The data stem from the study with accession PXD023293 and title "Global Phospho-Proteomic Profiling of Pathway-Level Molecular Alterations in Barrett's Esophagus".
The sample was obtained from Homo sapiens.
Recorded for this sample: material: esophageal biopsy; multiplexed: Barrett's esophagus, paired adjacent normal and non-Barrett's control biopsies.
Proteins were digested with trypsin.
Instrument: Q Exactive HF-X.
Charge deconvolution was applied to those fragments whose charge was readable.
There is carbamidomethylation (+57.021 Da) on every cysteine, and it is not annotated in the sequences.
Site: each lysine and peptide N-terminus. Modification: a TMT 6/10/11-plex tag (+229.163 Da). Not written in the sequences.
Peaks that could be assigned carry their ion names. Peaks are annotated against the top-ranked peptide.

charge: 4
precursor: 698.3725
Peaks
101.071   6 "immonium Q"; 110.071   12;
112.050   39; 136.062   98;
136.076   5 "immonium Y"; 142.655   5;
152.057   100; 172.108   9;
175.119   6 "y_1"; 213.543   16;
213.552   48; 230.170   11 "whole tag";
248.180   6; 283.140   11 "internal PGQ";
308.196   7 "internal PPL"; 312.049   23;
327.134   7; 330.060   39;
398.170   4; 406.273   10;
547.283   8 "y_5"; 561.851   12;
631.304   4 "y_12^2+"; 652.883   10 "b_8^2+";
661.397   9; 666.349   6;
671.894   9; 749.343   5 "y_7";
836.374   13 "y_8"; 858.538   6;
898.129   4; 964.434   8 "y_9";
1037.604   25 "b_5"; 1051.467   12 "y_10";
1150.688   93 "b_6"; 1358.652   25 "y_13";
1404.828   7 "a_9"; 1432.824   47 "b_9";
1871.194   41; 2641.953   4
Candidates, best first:
- TGKEYIPGQPPLSQSSDSSPTR (secure, 99%)
Modified residues: only the fixed ones
Theoretical neutral mass: 2789.4601 Da
From protein: Bifunctional glutamate/proline--tRNA ligase (EPRS1, P07814)
Location: 868-889
Taxon: Homo sapiens
Order not shown by the fragments: T1-Y5, P7-G8, P11-L12, S16-D17, S18-T21